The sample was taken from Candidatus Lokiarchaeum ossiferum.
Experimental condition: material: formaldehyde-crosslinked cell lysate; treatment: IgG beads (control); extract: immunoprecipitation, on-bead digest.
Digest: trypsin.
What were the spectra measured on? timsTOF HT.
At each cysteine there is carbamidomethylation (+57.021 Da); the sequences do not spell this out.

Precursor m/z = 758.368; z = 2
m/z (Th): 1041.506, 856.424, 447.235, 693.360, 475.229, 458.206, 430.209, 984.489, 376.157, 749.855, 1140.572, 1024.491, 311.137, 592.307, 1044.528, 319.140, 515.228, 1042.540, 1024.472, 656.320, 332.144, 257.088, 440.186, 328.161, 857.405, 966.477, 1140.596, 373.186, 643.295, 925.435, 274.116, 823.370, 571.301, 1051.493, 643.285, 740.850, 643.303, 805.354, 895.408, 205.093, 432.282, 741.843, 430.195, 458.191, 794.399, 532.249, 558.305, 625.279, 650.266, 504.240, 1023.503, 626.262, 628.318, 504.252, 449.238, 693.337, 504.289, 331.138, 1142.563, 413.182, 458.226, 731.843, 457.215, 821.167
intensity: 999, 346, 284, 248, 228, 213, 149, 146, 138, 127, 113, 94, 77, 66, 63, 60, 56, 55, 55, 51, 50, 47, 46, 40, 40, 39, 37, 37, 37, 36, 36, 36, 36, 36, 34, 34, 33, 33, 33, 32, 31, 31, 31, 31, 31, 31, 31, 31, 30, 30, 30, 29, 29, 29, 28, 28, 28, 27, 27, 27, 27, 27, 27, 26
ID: GFGNVGQYTCLTAK (0.99)
PTMs: only the fixed ones; Formula: C66H102N18O21S; Monoisotopic mass: 1514.7188 Da; Intensity explained: 69%; Bond coverage: 8 of 13; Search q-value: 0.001; Protein's organism: Candidatus Lokiarchaeum; Neutral mass: 1514.721 Da; Specificity: one end was not made by the enzyme
Assignments:
| m/z | ion |
|---|---|
| 1041.506 | y9 |
| 856.424 | y7 |
| 447.235 | a5 |
| 693.360 | y6 |
| 475.229 | b5 |
| 458.206 | b5-NH3 |
| 984.489 | y8 |
| 376.157 | b4 |
| 749.855 | p-NH3^2 |
| 1140.572 | y10 |
| 592.307 | y5 |
| 319.140 | int. FGN |
| 515.228 | b6-NH3 |
| 1024.472 | y9-NH3 |
| 656.320 | y12^2 |
| 328.161 | int. GNVG |
| 966.477 | y8-H2O |
| 823.370 | b8 |
| 643.285 | b7-NH3 |
| 805.354 | b8-H2O |
| 432.282 | y4 |
| 532.249 | b6 |
| 1023.503 | y9-H2O |
| 504.252 | a6 |
| 457.215 | b5-H2O |